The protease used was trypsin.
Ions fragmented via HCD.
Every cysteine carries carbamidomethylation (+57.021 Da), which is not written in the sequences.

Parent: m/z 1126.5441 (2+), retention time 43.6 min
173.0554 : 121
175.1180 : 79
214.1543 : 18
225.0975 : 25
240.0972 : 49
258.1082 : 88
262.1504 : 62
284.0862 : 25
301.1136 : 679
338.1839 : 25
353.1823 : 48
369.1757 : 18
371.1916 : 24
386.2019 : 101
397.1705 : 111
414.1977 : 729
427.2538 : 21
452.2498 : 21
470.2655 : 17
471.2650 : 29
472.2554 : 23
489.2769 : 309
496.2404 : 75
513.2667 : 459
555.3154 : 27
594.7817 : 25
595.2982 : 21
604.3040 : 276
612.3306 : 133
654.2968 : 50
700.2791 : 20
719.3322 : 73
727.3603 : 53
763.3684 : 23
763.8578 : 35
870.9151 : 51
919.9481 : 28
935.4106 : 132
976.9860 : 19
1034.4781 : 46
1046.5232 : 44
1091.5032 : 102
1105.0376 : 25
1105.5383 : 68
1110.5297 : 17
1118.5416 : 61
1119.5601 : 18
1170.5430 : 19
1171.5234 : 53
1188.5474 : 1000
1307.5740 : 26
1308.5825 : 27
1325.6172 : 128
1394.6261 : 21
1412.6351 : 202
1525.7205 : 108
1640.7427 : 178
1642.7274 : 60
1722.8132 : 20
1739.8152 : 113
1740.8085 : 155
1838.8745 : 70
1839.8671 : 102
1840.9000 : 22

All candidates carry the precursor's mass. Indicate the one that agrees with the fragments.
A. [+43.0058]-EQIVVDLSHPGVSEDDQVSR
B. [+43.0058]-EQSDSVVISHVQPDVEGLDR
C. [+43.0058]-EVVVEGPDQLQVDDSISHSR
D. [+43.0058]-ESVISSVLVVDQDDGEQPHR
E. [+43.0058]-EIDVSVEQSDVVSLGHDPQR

It's A: [+43.0058]-EQIVVDLSHPGVSEDDQVSR. Matched b and y ion counts: 24 for A, 3 for B, 5 for C, 3 for D and 2 for E.

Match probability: 0.99
Marked peaks:
m/z 173.0554: b1
m/z 175.1180: y1
m/z 225.0975: internal SH
m/z 262.1504: y2
m/z 284.0862: b2-NH3
m/z 301.1136: b2
m/z 338.1839: internal LSH
m/z 386.2019: a3
m/z 397.1705: b3-NH3
m/z 414.1977: b3
m/z 427.2538: internal IVVD
m/z 471.2650: y4-H2O
m/z 472.2554: y4-NH3
m/z 489.2769: y4
m/z 496.2404: b4-NH3
m/z 513.2667: b4
m/z 594.7817: y11++
m/z 604.3040: y5
m/z 612.3306: b5
m/z 654.2968: y12-H2O++
m/z 719.3322: y6
m/z 727.3603: b6
m/z 763.3684: y14++
m/z 919.9481: y17++
m/z 935.4106: y8
m/z 1034.4781: y9
m/z 1046.5232: b9-H2O
m/z 1091.5032: y10
m/z 1170.5430: y11-H2O
m/z 1171.5234: y11-NH3
m/z 1188.5474: y11
m/z 1308.5825: y12-NH3
m/z 1325.6172: y12
m/z 1394.6261: y13-H2O
m/z 1412.6351: y13
m/z 1525.7205: y14
m/z 1640.7427: y15
m/z 1739.8152: y16
m/z 1740.8085: y16 isotope
m/z 1838.8745: y17
m/z 1839.8671: y17 isotope